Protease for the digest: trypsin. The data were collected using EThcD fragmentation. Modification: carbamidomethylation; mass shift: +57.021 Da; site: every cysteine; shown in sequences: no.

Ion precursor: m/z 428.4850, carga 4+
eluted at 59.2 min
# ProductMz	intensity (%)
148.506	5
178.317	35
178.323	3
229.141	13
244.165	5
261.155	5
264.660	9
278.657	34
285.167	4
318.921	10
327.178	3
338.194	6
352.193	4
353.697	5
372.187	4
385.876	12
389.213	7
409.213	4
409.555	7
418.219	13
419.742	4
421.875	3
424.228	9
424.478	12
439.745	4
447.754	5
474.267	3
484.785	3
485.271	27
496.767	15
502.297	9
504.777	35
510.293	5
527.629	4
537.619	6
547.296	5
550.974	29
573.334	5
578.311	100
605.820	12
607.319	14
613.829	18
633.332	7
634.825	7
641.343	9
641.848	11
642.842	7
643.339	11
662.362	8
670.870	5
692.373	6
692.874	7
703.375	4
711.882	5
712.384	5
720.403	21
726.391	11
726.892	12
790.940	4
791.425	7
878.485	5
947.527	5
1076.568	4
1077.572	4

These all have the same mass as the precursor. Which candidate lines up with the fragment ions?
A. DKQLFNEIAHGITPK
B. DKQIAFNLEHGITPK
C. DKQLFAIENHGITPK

The answer is DKQIAFNLEHGITPK, option B. Matched fragment ions of the b, y, c and z series: 16 for A, 30 for B and 21 for C.

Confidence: 99%
Ion assignments:
  244.165 y2
  447.754 y8++
  504.777 y9++
  578.311 y10++
  385.876 y10+++
  613.829 y11++
  409.555 y11+++
  878.485 z8
  439.745 z8++
  496.767 z9++
  605.820 z11++
  662.362 z12++
  726.391 z13++
  372.187 b3
  485.271 b4
  278.657 b5++
  703.375 b6
  352.193 b6++
  409.213 b7++
  261.155 c2
  389.213 c3
  502.297 c4
  573.334 c5
  720.403 c6
  947.527 c8
  474.267 c8++
  1076.568 c9
  607.319 c10++
  692.373 c12++
  791.425 c14++
  692.874 c12++ iso1
  726.892 z13++ iso1
  1077.572 c9 iso1